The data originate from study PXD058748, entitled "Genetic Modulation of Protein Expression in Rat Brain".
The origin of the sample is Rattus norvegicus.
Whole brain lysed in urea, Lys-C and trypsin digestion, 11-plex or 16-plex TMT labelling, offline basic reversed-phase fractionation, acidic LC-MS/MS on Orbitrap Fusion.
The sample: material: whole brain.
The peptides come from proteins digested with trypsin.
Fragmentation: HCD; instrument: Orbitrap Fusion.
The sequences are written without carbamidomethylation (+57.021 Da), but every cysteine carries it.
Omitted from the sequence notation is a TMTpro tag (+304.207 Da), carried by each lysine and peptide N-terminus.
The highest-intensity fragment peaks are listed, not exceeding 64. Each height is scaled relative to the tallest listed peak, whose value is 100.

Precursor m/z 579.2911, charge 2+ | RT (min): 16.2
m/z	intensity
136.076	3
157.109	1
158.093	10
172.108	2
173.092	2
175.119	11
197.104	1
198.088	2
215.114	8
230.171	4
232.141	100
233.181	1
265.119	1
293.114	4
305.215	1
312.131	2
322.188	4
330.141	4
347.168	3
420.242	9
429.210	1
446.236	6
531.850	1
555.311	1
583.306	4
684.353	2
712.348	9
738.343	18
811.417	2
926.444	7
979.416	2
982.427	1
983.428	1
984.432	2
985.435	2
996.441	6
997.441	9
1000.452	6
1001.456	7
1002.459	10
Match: DYEVDGR [very high]
PTMs: only the fixed ones; Elemental formula: C43[13C]7H77N11[15N]2O18; Monoisotopic mass: 1156.5685 Da; Precursor mass error: -0.7 ppm; Backbone bonds with an ion: 6 of 6; Precursor neutral mass: 1156.568 Da
Peak identities: 136.076 -> imm Y, 157.109 -> y1-H2O+, 158.093 -> y1-NH3+, 175.119 -> y1+, 215.114 -> y2-NH3+, 232.141 -> y2+, 265.119 -> int. YE-CO, 293.114 -> int. YE, 305.215 -> intact tag, 330.141 -> y3-NH3+, 347.168 -> y3+, 420.242 -> b1+, 429.210 -> y4-NH3+, 446.236 -> y4+, 555.311 -> a2+, 583.306 -> b2+, 684.353 -> a3+, 712.348 -> b3+, 738.343 -> y6+, 811.417 -> b4+, 926.444 -> b5+